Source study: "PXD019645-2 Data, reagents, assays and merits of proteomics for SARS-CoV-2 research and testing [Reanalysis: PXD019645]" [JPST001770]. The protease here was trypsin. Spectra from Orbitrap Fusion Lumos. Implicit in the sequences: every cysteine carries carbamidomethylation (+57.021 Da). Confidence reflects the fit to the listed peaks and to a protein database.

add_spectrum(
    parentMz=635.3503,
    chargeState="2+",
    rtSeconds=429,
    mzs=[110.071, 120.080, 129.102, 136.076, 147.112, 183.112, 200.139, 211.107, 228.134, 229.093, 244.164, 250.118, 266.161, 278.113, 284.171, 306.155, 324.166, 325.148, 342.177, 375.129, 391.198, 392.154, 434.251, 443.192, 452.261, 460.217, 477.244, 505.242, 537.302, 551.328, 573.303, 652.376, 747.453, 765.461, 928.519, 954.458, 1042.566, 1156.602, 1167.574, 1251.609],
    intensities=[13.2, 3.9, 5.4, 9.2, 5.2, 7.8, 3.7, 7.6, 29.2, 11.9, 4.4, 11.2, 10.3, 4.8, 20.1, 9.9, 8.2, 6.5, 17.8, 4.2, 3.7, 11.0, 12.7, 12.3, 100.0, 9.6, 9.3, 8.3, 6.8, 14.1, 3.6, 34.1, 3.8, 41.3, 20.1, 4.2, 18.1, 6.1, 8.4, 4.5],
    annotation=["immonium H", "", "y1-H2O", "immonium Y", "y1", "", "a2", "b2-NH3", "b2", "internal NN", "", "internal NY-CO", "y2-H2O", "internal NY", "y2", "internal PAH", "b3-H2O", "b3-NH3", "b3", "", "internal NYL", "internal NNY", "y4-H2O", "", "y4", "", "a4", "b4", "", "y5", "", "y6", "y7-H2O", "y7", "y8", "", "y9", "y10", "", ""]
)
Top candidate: INNYLTVPAHK
Estimated confidence: 99%
Elemental formula: C58H92N16O16
Theoretical neutral mass: 1268.6877 Da
Precursor error: -1.3 ppm
Share of listed intensity explained: 87%
Bonds covered: 9 of 10
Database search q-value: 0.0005
Measured neutral mass: 1268.686 Da
Stretches of unproven order: P8-A9